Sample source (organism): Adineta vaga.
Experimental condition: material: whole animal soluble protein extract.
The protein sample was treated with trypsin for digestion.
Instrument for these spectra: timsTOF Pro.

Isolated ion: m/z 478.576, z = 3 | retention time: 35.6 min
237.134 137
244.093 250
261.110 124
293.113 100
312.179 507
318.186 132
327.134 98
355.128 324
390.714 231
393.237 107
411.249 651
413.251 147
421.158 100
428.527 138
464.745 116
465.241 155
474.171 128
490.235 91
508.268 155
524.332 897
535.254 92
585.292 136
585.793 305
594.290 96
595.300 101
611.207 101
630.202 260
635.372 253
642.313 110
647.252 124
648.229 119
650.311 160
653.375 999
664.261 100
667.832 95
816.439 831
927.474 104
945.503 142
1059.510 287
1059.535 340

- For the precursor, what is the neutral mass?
  1432.706 Da, which is the difference m/z − 1.00728 multiplied by 3.

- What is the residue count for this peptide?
  11 amino acid residues.

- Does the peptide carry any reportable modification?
  No reportable modification.

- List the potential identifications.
  VFQDQYEIVHR - almost certain, 99%

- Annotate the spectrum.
  653.38 y5+ | 524.33 y4+ | 816.44 y6+ | 411.25 y3+ | 312.18 y2+ | 635.37 y5-H2O+ | 244.09 int. QD | 237.13 int. VH | 585.29 y9-H2O++ | 318.19 y5-H2O++ | 393.24 y3-H2O+ | 927.47 y7-NH3+ | 293.11 int. YE | 594.29 y9++ | 667.83 y10++ | 490.24 b4+